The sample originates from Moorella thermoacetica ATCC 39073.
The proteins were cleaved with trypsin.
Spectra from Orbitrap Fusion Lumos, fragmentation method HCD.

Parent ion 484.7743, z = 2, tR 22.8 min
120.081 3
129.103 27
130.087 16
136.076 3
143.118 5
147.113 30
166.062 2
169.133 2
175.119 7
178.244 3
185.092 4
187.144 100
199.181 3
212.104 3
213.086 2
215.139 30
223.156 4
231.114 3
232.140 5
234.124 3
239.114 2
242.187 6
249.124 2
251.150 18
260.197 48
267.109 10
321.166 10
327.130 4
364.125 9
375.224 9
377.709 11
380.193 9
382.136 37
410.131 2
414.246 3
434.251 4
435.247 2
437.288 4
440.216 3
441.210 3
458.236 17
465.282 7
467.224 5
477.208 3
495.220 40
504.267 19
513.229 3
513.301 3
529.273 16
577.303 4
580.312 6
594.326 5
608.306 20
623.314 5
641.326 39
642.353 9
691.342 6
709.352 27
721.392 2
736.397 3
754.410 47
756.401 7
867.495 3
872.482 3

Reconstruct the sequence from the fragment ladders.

The precursor ion at m/z 484.7743 carries charge 2+, so its neutral mass is 967.534 Da.

The y ions, taken from the C-terminus, build up from water plus a proton (19.018):
y1 147.113: +128.095 = K
y2 260.197: +113.084 = L/I
y3 375.224: +115.027 = D
y4 504.267: +129.043 = E
y5 641.326: +137.059 = H
y6 754.410: +113.084 = L/I
y7 867.495: +113.085 = L/I
The whole peptide (MH+) lies 101.05 above the last y ion, matching T

b ladder, read from the N-terminal end, beginning with a proton (1.007):
b2 215.139: +214.132 = a gap that may be L/I + T (this step gives no order)
b4 465.282: +250.143 = a gap that may be H + L/I (this step gives no order)
b5 594.326: +129.044 = E
b6 709.352: +115.026 = D
What remains between the final b ion and the whole peptide (MH+, less water)? 241.18 = a gap that may be K + L/I (this step gives no order)

TLLHEDLK is the matched peptide, and its calculated mass is 967.534 Da. The ladders do not distinguish L from I.

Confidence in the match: confident, 99%
Ion assignments: a2 at 187.144, y2 at 260.197, y6 at 754.410, internal LHED at 495.220, y5 at 641.326, internal HED at 382.136, y1 at 147.113, b2 at 215.139, b6 at 709.352, y1-H2O at 129.103, y4 at 504.267, internal LH at 251.150, y1-NH3 at 130.087, y6++ at 377.709, y5++ at 321.166, internal HE at 267.109, y3 at 375.224, internal LHE at 380.193, internal HED-H2O at 364.125, b4 at 465.282, y2-H2O at 242.187, b6-H2O at 691.342, y5-H2O at 623.314, b5 at 594.326, a4 at 437.288, internal LH-CO at 223.156, y7++ at 434.251, y7 at 867.495, y6-H2O at 736.397, internal HE-CO at 239.114
Another precursor seems to contribute: DPNLAPEGR (2+, m/z 484.74): y1 at 175.119, b2 at 213.086, y2 at 232.140, b3 at 327.130, b4 at 440.216, y4 at 458.236, y5 at 529.273, b6 at 608.306, y6 at 642.353, y7 at 756.401